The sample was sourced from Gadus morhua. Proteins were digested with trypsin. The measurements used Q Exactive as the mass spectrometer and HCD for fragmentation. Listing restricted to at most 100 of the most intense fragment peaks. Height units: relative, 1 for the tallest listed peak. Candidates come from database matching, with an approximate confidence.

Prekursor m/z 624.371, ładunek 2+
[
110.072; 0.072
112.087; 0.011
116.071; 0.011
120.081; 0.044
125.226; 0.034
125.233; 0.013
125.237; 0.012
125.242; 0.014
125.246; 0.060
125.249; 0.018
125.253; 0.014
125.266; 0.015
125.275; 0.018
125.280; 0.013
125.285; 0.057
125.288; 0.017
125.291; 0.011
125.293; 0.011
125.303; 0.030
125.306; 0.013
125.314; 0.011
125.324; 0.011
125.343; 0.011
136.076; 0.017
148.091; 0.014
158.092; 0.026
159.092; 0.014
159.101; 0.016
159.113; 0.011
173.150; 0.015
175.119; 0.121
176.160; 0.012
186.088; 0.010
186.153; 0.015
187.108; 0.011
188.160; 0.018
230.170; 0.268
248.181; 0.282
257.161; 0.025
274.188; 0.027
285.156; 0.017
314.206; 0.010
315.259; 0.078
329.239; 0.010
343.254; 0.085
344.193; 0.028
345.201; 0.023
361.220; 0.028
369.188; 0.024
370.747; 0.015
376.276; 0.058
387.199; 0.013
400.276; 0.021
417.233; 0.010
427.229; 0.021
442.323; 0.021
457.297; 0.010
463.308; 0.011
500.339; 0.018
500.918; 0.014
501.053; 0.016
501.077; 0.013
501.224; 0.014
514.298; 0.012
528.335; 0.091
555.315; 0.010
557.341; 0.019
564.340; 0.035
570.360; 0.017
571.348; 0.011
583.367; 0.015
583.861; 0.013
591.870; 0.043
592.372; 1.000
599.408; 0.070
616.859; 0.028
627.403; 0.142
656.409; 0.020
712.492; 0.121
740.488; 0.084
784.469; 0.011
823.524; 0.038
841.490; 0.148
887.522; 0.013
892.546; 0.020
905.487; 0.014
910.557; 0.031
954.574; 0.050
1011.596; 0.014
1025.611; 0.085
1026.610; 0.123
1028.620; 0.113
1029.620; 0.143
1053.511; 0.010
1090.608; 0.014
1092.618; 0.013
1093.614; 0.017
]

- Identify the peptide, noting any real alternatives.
  1. [TMT6plex]-IGQVIM[Oxidation]SVR, very high, 99%

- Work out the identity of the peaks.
  112.09 (Imm-R-NH3); 158.09 (y1-NH3); 175.12 (y1); 230.17 (tag ion); 257.16 (y2-NH3); 274.19 (y2); 315.26 (a1); 343.25 (b1); 344.19 (y3-NH3); 361.22 (y3); 400.28 (b2); 500.34 (a3); 528.34 (b3); 557.34 (y5-CH4SO); 592.37 (precursor-CH4SO++); 599.41 (a4); 627.40 (b4); 656.41 (y6-CH4SO); 712.49 (a5); 740.49 (b5); 784.47 (y7-CH4SO); 823.52 (b6-CH4SO); 841.49 (y8-CH4SO); 887.52 (b6); 905.49 (y8); 910.56 (b7-CH4SO)

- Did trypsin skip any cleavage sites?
  Missed sites: 0.